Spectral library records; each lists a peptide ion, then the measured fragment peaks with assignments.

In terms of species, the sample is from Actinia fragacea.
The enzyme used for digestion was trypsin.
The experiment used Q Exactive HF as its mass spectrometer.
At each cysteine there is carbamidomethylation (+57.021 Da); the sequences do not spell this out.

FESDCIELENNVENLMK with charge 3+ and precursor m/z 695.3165
- m/z=215.14; RelativeIntensity=1000
- m/z=102.05; RelativeIntensity=739; ann=E immonium
- m/z=197.13; RelativeIntensity=651
- m/z=120.08; RelativeIntensity=631; ann=F immonium
- m/z=634.32; RelativeIntensity=552; ann=y5
- m/z=147.11; RelativeIntensity=535; ann=y1
- m/z=455.18; RelativeIntensity=531
- m/z=1021.47; RelativeIntensity=518
- m/z=961.47; RelativeIntensity=459; ann=y8
- m/z=249.12; RelativeIntensity=392; ann=a2
- m/z=921.44; RelativeIntensity=386
- m/z=277.12; RelativeIntensity=381; ann=b2
- m/z=243.13; RelativeIntensity=377
- m/z=129.10; RelativeIntensity=370; ann=y1-H2O
- m/z=505.28; RelativeIntensity=341; ann=y4
- m/z=244.09; RelativeIntensity=337
- m/z=130.09; RelativeIntensity=332; ann=y1-NH3
- m/z=357.18; RelativeIntensity=314; ann=LEN internal
- m/z=683.35; RelativeIntensity=302
- m/z=881.33; RelativeIntensity=299; ann=b7
- m/z=104.05; RelativeIntensity=296; ann=M immonium
- m/z=733.38; RelativeIntensity=293; ann=y6
- m/z=740.39; RelativeIntensity=254
- m/z=340.15; RelativeIntensity=252
- m/z=225.12; RelativeIntensity=252
- m/z=363.10; RelativeIntensity=243; ann=SDC internal
- m/z=278.15; RelativeIntensity=242; ann=y2
- m/z=1090.51; RelativeIntensity=242; ann=y9
- m/z=238.08; RelativeIntensity=238
- m/z=920.94; RelativeIntensity=230
- m/z=226.08; RelativeIntensity=218
- m/z=1073.49; RelativeIntensity=215; ann=y9-NH3
- m/z=805.91; RelativeIntensity=210
- m/z=231.06; RelativeIntensity=207
- m/z=496.20; RelativeIntensity=207
- m/z=231.10; RelativeIntensity=186
- m/z=1024.56; RelativeIntensity=183
- m/z=639.20; RelativeIntensity=181; ann=b5
- m/z=1023.56; RelativeIntensity=180
- m/z=256.09; RelativeIntensity=175
- m/z=232.11; RelativeIntensity=165
- m/z=863.93; RelativeIntensity=161
- m/z=228.13; RelativeIntensity=158
- m/z=303.79; RelativeIntensity=152
- m/z=133.04; RelativeIntensity=150; ann=C(cam) immonium
- m/z=650.38; RelativeIntensity=148
- m/z=752.29; RelativeIntensity=146; ann=b6
- m/z=120.07; RelativeIntensity=137
- m/z=1122.62; RelativeIntensity=136
- m/z=734.27; RelativeIntensity=132; ann=b6-H2O
- m/z=739.89; RelativeIntensity=131
- m/z=1203.59; RelativeIntensity=131; ann=y10
- m/z=479.17; RelativeIntensity=131; ann=b4
- m/z=136.08; RelativeIntensity=130
- m/z=343.16; RelativeIntensity=126; ann=NVE internal
- m/z=682.85; RelativeIntensity=125
- m/z=847.43; RelativeIntensity=125; ann=y7
- m/z=1364.71; RelativeIntensity=125
- m/z=548.20; RelativeIntensity=125
- m/z=229.09; RelativeIntensity=120
- m/z=863.42; RelativeIntensity=116
- m/z=724.29; RelativeIntensity=114; ann=a6
- m/z=274.12; RelativeIntensity=112
- m/z=362.10; RelativeIntensity=111
Confidence in the match: very strong

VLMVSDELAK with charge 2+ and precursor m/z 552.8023
- m/z=185.16; RelativeIntensity=1000; ann=a2
- m/z=120.08; RelativeIntensity=708
- m/z=213.16; RelativeIntensity=607; ann=b2
- m/z=892.44; RelativeIntensity=583; ann=y8
- m/z=136.08; RelativeIntensity=513
- m/z=761.40; RelativeIntensity=373; ann=y7
- m/z=662.33; RelativeIntensity=369; ann=y6
- m/z=129.10; RelativeIntensity=296; ann=y1-H2O
- m/z=905.47; RelativeIntensity=261
- m/z=147.11; RelativeIntensity=246; ann=y1
- m/z=173.13; RelativeIntensity=238
- m/z=440.25; RelativeIntensity=202
- m/z=173.09; RelativeIntensity=191
- m/z=647.35; RelativeIntensity=182
- m/z=203.12; RelativeIntensity=170
- m/z=175.12; RelativeIntensity=167
- m/z=133.04; RelativeIntensity=150
- m/z=104.05; RelativeIntensity=144; ann=M immonium
- m/z=742.41; RelativeIntensity=136
- m/z=648.29; RelativeIntensity=133
- m/z=584.27; RelativeIntensity=130
- m/z=130.09; RelativeIntensity=125; ann=y1-NH3
- m/z=231.11; RelativeIntensity=123
- m/z=327.17; RelativeIntensity=123
- m/z=777.42; RelativeIntensity=122
- m/z=201.12; RelativeIntensity=118; ann=y2-NH3
- m/z=210.28; RelativeIntensity=117
- m/z=201.09; RelativeIntensity=116
- m/z=110.07; RelativeIntensity=114
- m/z=263.10; RelativeIntensity=109
- m/z=385.25; RelativeIntensity=107
- m/z=143.12; RelativeIntensity=107
- m/z=891.47; RelativeIntensity=102
- m/z=331.17; RelativeIntensity=100
- m/z=101.07; RelativeIntensity=98
- m/z=525.34; RelativeIntensity=96
- m/z=831.46; RelativeIntensity=95
- m/z=102.05; RelativeIntensity=93; ann=E immonium
- m/z=331.23; RelativeIntensity=91; ann=y3
- m/z=218.15; RelativeIntensity=91; ann=y2
- m/z=544.79; RelativeIntensity=91
- m/z=217.14; RelativeIntensity=89
- m/z=844.48; RelativeIntensity=88
- m/z=159.11; RelativeIntensity=87
- m/z=651.35; RelativeIntensity=85
- m/z=294.18; RelativeIntensity=83
- m/z=1005.52; RelativeIntensity=77; ann=y9
- m/z=217.10; RelativeIntensity=77
- m/z=627.38; RelativeIntensity=77
- m/z=235.11; RelativeIntensity=76
- m/z=955.45; RelativeIntensity=75
- m/z=445.19; RelativeIntensity=74; ann=SDEL internal
- m/z=460.27; RelativeIntensity=73; ann=y4
- m/z=228.13; RelativeIntensity=73
- m/z=171.11; RelativeIntensity=71
- m/z=650.35; RelativeIntensity=71
- m/z=303.18; RelativeIntensity=70
- m/z=265.12; RelativeIntensity=67
- m/z=155.08; RelativeIntensity=66
- m/z=169.13; RelativeIntensity=66
- m/z=498.34; RelativeIntensity=66
- m/z=261.15; RelativeIntensity=65
- m/z=604.33; RelativeIntensity=65
- m/z=373.15; RelativeIntensity=65
Confidence in the match: very strong

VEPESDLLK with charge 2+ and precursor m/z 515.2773
- m/z=201.12; RelativeIntensity=1000; ann=a2
- m/z=401.22; RelativeIntensity=897; ann=y7(2+)
- m/z=801.43; RelativeIntensity=888; ann=y7
- m/z=301.19; RelativeIntensity=802
- m/z=129.10; RelativeIntensity=671; ann=y1-H2O
- m/z=760.42; RelativeIntensity=477
- m/z=147.11; RelativeIntensity=441; ann=y1
- m/z=229.12; RelativeIntensity=439; ann=b2
- m/z=102.05; RelativeIntensity=369; ann=E immonium
- m/z=110.07; RelativeIntensity=354
- m/z=104.05; RelativeIntensity=340
- m/z=173.09; RelativeIntensity=313
- m/z=120.08; RelativeIntensity=286
- m/z=769.37; RelativeIntensity=281
- m/z=233.09; RelativeIntensity=267
- m/z=136.08; RelativeIntensity=254
- m/z=898.41; RelativeIntensity=246
- m/z=201.09; RelativeIntensity=242
- m/z=704.38; RelativeIntensity=235; ann=y6
- m/z=575.34; RelativeIntensity=231; ann=y5
- m/z=199.18; RelativeIntensity=231
- m/z=175.12; RelativeIntensity=229
- m/z=130.09; RelativeIntensity=219; ann=y1-NH3
- m/z=173.13; RelativeIntensity=206
- m/z=542.24; RelativeIntensity=189; ann=b5
- m/z=621.28; RelativeIntensity=183
- m/z=210.06; RelativeIntensity=173
- m/z=673.38; RelativeIntensity=170
- m/z=930.52; RelativeIntensity=167
- m/z=155.08; RelativeIntensity=161
- m/z=227.10; RelativeIntensity=160
- m/z=215.14; RelativeIntensity=156
- m/z=572.33; RelativeIntensity=155
- m/z=188.07; RelativeIntensity=155
- m/z=429.16; RelativeIntensity=149; ann=PESD internal
- m/z=199.11; RelativeIntensity=147
- m/z=284.17; RelativeIntensity=146
- m/z=402.23; RelativeIntensity=144
- m/z=261.09; RelativeIntensity=136
- m/z=157.10; RelativeIntensity=135
- m/z=627.33; RelativeIntensity=122
- m/z=655.33; RelativeIntensity=118; ann=PESDLL internal
- m/z=143.12; RelativeIntensity=116
- m/z=260.20; RelativeIntensity=110; ann=y2
- m/z=749.37; RelativeIntensity=106
- m/z=101.07; RelativeIntensity=98
- m/z=183.11; RelativeIntensity=96
- m/z=156.08; RelativeIntensity=96
- m/z=186.09; RelativeIntensity=95
- m/z=462.23; RelativeIntensity=85
- m/z=411.16; RelativeIntensity=85
- m/z=185.16; RelativeIntensity=81
- m/z=492.24; RelativeIntensity=78
- m/z=227.17; RelativeIntensity=76
- m/z=171.11; RelativeIntensity=75
- m/z=584.29; RelativeIntensity=75
- m/z=204.13; RelativeIntensity=74
- m/z=310.17; RelativeIntensity=72
- m/z=240.13; RelativeIntensity=72
- m/z=129.07; RelativeIntensity=69
- m/z=231.11; RelativeIntensity=68
- m/z=373.28; RelativeIntensity=68; ann=y3
- m/z=258.14; RelativeIntensity=68
- m/z=181.10; RelativeIntensity=66
Confidence in the match: very strong

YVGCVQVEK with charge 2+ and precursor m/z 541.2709
- m/z=136.08; RelativeIntensity=1000; ann=Y immonium
- m/z=235.14; RelativeIntensity=865; ann=a2
- m/z=819.40; RelativeIntensity=714; ann=y7
- m/z=244.16; RelativeIntensity=613
- m/z=705.35; RelativeIntensity=477
- m/z=237.12; RelativeIntensity=302
- m/z=265.12; RelativeIntensity=238
- m/z=129.10; RelativeIntensity=237; ann=y1-H2O
- m/z=147.11; RelativeIntensity=167; ann=y1
- m/z=179.05; RelativeIntensity=122
- m/z=120.08; RelativeIntensity=108
- m/z=918.47; RelativeIntensity=107; ann=y8
- m/z=280.16; RelativeIntensity=104
- m/z=818.44; RelativeIntensity=103
- m/z=143.12; RelativeIntensity=96
- m/z=175.12; RelativeIntensity=92
- m/z=263.14; RelativeIntensity=91; ann=b2
- m/z=503.28; RelativeIntensity=89; ann=y4
- m/z=185.09; RelativeIntensity=85
- m/z=266.08; RelativeIntensity=81
- m/z=353.18; RelativeIntensity=80
- m/z=602.35; RelativeIntensity=80; ann=y5
- m/z=130.09; RelativeIntensity=79; ann=y1-NH3
- m/z=544.25; RelativeIntensity=76
- m/z=317.13; RelativeIntensity=76; ann=VGC internal
- m/z=850.40; RelativeIntensity=76
- m/z=445.19; RelativeIntensity=76; ann=GCVQ internal
- m/z=232.07; RelativeIntensity=75
- m/z=110.07; RelativeIntensity=73
- m/z=226.15; RelativeIntensity=68
- m/z=226.12; RelativeIntensity=65
- m/z=171.11; RelativeIntensity=64
- m/z=375.22; RelativeIntensity=62; ann=y3
- m/z=298.18; RelativeIntensity=60
- m/z=608.30; RelativeIntensity=57
- m/z=276.16; RelativeIntensity=57; ann=y2
- m/z=101.07; RelativeIntensity=55; ann=Q immonium
- m/z=218.06; RelativeIntensity=53; ann=GC internal
- m/z=133.04; RelativeIntensity=52; ann=C(cam) immonium
- m/z=762.38; RelativeIntensity=48; ann=y6
- m/z=797.28; RelativeIntensity=48
- m/z=167.08; RelativeIntensity=48
- m/z=201.12; RelativeIntensity=46
- m/z=228.13; RelativeIntensity=46; ann=VQ internal
- m/z=102.06; RelativeIntensity=45; ann=E immonium
- m/z=315.20; RelativeIntensity=44
- m/z=272.17; RelativeIntensity=44
- m/z=258.14; RelativeIntensity=43; ann=y2-H2O
- m/z=173.13; RelativeIntensity=41
- m/z=235.09; RelativeIntensity=40
- m/z=200.14; RelativeIntensity=39; ann=VQ-CO internal
- m/z=157.13; RelativeIntensity=38
- m/z=240.13; RelativeIntensity=36
- m/z=400.16; RelativeIntensity=34
- m/z=486.26; RelativeIntensity=32; ann=y4-NH3
- m/z=687.34; RelativeIntensity=32
- m/z=516.26; RelativeIntensity=32
- m/z=177.10; RelativeIntensity=32
- m/z=357.25; RelativeIntensity=31
- m/z=446.23; RelativeIntensity=30
- m/z=673.30; RelativeIntensity=29
- m/z=104.05; RelativeIntensity=29
- m/z=521.27; RelativeIntensity=28
- m/z=159.08; RelativeIntensity=28
Confidence in the match: very strong